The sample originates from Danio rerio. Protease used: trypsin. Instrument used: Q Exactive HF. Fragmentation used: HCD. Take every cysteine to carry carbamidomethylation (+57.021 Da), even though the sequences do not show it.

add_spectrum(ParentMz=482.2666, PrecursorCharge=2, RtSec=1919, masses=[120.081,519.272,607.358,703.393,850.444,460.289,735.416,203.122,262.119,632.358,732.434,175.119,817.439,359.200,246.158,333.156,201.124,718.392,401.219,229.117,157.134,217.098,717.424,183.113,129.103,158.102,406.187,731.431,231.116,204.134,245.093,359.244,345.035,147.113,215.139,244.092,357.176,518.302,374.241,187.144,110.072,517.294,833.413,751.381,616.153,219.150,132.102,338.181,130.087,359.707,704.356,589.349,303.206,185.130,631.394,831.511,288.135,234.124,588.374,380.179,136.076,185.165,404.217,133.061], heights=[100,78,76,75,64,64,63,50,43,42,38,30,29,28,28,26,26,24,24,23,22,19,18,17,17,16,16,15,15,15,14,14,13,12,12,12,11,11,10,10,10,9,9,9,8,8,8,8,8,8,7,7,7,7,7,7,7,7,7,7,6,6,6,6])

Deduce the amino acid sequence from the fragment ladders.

The neutral mass of the precursor (m/z 482.2666, 2+) is 962.519 Da.

y ladder (C-terminus first), start = water + proton (19.018):
y1 175.119: +156.101 = R
y2 246.158: +71.039 = A
y3 359.244: +113.086 = L/I
y4 460.289: +101.045 = T
y5 607.358: +147.069 = F
y6 735.416: +128.058 = Q
y7 850.444: +115.028 = D
Spacing between the final y ion and MH+: 113.08 = L/I

From a start of one proton (1.007), the b ions read from the N-terminal end:
b2 229.117: +228.110 = maybe D + L/I, or E + V, or M + P; order not shown
b3 357.176: +128.059 = Q

Calculated mass 962.519 Da; matched peptide LDQFTIAR. Caveat: nothing in these steps tells L from I.

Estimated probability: 0.99
Peaks accounted for: 120.081: immonium F, 157.134: IA-CO internal, 175.119: y1, 185.130: IA internal, 187.144: TI-CO internal, 201.124: a2, 215.139: TI internal, 229.117: b2, 244.092: DQ internal, 246.158: y2, 357.176: b3, 359.244: y3, 460.289: y4, 589.349: y5-H2O, 607.358: y5, 718.392: y6-NH3, 735.416: y6, 833.413: y7-NH3, 850.444: y7